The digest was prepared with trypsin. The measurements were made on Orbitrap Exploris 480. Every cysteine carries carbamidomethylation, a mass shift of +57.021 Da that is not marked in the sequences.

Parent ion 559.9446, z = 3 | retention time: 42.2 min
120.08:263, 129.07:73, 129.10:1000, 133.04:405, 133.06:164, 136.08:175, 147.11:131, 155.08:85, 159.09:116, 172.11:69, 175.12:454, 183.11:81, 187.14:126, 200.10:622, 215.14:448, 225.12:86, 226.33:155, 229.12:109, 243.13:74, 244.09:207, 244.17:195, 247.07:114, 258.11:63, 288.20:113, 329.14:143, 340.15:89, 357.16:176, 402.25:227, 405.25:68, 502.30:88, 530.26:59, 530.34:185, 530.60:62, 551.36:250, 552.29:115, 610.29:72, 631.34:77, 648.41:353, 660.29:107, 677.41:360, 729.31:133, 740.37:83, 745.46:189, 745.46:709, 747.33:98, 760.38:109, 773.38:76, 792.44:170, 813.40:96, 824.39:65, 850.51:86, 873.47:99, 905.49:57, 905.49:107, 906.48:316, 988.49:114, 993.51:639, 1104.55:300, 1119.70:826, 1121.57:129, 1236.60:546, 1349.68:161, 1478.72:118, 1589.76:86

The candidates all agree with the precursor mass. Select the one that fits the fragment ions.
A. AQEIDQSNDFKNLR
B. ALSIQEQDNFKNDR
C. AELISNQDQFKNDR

Final answer: A, AQEIDQSNDFKNLR. Match counts for b and y ions: 14 for A, 1 for B and 1 for C.

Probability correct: 0.99
Explained peaks: Imm-F (120.08), a2 (172.11), y1 (175.12), b2 (200.10), y2 (288.20), b3 (329.14), y3 (402.25), y4 (530.34), y9-H2O++ (552.29), y10-NH3++ (610.29), y5 (677.41), y6 (792.44), y7 (906.48), y8 (993.51), y9-NH3 (1104.55), y9 (1121.57), y10 (1236.60), y11 (1349.68), y12 (1478.72), y13-NH3 (1589.76)